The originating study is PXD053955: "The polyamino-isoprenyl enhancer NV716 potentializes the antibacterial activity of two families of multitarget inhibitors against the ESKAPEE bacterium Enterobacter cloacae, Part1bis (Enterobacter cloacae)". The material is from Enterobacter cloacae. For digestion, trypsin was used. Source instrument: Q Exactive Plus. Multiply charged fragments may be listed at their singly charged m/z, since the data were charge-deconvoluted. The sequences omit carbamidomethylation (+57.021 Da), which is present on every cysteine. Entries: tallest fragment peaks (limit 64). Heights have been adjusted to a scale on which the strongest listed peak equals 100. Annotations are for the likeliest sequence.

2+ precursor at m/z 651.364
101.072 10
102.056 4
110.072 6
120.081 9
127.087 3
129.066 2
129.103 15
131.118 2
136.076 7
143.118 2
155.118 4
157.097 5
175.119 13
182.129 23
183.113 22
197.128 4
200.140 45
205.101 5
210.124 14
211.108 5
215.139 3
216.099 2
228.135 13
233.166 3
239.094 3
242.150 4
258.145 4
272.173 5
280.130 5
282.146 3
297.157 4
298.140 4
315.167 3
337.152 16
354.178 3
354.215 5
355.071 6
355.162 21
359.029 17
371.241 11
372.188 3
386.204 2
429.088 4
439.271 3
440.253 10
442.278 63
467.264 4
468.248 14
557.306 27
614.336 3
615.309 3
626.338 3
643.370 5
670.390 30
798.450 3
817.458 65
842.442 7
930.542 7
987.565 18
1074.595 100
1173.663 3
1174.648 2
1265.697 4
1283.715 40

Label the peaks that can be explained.
175.119	y1
371.241	y3
442.278	y4
557.306	y5
670.390	y6
817.458	y7
930.542	y8
987.565	y9
1074.595	y10
1173.663	y11
228.135	b2
315.167	b3
372.188	b4
354.215	y3-17
210.124	b2-18
211.108	b2-17
297.157	b3-18
298.140	b3-17
354.178	b4-18
355.162	b4-17
467.264	b5-18
468.248	b5-17
614.336	b6-18
615.309	b6-17
842.442	b8-18
101.072	a1
200.140	a2
197.128	internal PV
258.145	internal SGL
120.081	Imm-F

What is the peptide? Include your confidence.
QVSGLFLDAPVR
Match probability: 99%

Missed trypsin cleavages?
No, none.

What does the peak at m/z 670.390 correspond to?
m/z: 670.390 | Ion: y6 | Description: the last 6 residues (LDAPVR), charge 1+